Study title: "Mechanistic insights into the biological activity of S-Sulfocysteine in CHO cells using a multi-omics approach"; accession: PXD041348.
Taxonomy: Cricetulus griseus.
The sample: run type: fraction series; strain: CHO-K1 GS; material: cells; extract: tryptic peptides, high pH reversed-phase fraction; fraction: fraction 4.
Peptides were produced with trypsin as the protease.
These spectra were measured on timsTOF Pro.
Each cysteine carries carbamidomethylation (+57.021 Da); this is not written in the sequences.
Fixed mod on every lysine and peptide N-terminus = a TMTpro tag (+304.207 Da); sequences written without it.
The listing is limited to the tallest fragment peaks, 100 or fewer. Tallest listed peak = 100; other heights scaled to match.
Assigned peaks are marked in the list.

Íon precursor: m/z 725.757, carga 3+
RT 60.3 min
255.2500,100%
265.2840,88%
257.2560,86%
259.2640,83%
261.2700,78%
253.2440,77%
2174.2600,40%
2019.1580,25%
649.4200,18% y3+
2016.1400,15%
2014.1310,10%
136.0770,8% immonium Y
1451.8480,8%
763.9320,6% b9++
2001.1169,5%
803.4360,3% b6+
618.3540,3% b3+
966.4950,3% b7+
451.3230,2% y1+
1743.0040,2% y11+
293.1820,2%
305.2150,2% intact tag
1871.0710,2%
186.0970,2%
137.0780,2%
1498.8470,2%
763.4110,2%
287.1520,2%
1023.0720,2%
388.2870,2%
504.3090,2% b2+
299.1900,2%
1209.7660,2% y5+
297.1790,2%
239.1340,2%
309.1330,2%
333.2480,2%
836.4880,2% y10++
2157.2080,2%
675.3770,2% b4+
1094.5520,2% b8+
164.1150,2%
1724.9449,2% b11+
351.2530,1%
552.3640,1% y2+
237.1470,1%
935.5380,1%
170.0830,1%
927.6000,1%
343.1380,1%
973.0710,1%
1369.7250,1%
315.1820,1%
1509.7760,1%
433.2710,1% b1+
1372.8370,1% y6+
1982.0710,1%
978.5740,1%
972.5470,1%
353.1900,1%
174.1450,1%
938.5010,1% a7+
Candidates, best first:
* QANGGAYQKPTK: 0.90
Modified residues: only the fixed ones | Molecular formula: C78[13C]21H162N20[15N]6O27 | Backbone bonds with an ion: 10 of 11 | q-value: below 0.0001 | Measured neutral mass: 2174.249 Da